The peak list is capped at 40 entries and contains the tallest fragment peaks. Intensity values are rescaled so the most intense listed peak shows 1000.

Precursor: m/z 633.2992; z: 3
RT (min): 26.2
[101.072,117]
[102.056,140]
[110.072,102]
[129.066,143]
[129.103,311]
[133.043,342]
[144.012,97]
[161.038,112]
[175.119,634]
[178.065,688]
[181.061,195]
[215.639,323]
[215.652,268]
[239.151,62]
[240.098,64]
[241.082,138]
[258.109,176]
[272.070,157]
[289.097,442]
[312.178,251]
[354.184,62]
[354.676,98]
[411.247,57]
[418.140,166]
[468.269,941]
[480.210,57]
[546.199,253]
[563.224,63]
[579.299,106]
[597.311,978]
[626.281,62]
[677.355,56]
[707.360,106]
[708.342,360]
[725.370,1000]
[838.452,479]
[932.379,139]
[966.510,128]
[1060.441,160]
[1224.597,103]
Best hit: C[Carbamidomethyl]QEQKEEQLQEGVHR (99%)
Formula: C76H124N26O29S
Calculated monoisotopic mass: 1896.8748 Da
Matched intensity: 75%
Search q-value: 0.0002
Measured neutral mass: 1896.876 Da
Residues whose order the peaks leave open: C1-Q2
What each peak is: y6 at 725.370; y5 at 597.311; y4 at 468.269; y1 at 175.119; y7 at 838.452; b2 at 289.097; y6-NH3 at 708.342; a1 at 133.043; b4 at 546.199; y2 at 312.178; int(QE) at 258.109; b3 at 418.140; b8 at 1060.441; b2-NH3 at 272.070; imm(E) at 102.056; b7 at 932.379; y8 at 966.510; imm(Q) at 101.072; y6-H2O at 707.360; y5-H2O at 579.299; y10 at 1224.597; imm(H) at 110.072; y6-NH3 2+ at 354.676; int(QE-H2O) at 240.098; y6-H2O 2+ at 354.184; y3 at 411.247

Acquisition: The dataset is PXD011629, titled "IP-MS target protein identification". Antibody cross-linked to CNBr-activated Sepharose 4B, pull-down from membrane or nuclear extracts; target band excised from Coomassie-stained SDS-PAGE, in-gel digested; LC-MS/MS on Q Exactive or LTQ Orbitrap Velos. Sample conditions: material: SDS-PAGE gel band of immunoprecipitate; treatment: immunoprecipitation with monoclonal antibody; extract: antibody pull-down, in-gel digest. Cleaved with trypsin. Peptide fragmentation: HCD.